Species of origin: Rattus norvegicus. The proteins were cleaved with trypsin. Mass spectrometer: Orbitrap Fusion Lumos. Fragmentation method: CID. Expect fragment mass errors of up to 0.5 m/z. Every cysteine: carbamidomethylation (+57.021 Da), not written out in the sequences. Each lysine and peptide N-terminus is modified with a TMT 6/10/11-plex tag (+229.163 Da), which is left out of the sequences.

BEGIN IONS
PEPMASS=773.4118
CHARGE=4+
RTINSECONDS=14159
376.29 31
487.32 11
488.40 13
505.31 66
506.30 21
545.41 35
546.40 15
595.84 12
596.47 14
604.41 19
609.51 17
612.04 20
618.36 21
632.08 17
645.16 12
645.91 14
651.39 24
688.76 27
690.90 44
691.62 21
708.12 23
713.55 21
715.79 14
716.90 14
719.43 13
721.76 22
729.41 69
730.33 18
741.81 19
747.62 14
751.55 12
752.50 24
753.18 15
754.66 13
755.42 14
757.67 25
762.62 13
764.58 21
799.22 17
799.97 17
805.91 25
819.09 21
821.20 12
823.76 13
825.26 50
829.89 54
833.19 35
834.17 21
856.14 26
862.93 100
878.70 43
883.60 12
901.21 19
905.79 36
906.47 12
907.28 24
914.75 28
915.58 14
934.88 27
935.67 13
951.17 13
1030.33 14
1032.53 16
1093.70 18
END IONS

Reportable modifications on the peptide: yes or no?
Yes, modified as follows: oxidation on M12.

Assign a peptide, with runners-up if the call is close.
SGTTWMSEILDM[+15.9949]IYQGGKLEK
Posterior probability: 98%

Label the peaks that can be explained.
376.29 y1, 505.31 y2, 618.36 y3, 1032.53 y5, 545.41 y6 2+, 690.90 y8 2+, 747.62 y9 2+, 821.20 y10 2+, 878.70 y11 2+, 856.14 b13 2+, 1030.33 b16 2+, 487.32 y2-H2O, 506.30 y2 isotope

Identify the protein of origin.
Sulfotransferase 1A1 (Sult1a1, P17988), residues 45 to 65.

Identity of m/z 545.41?
The identity of the m/z 545.41 peak is y6 2+: the last 6 residues (GGKLEK), charge 2+.

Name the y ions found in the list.
y1, y2, y3, y5, y6, y8, y9, y10 and y11.

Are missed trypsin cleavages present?
The missed-cleavage count is 1, with no cut after K18.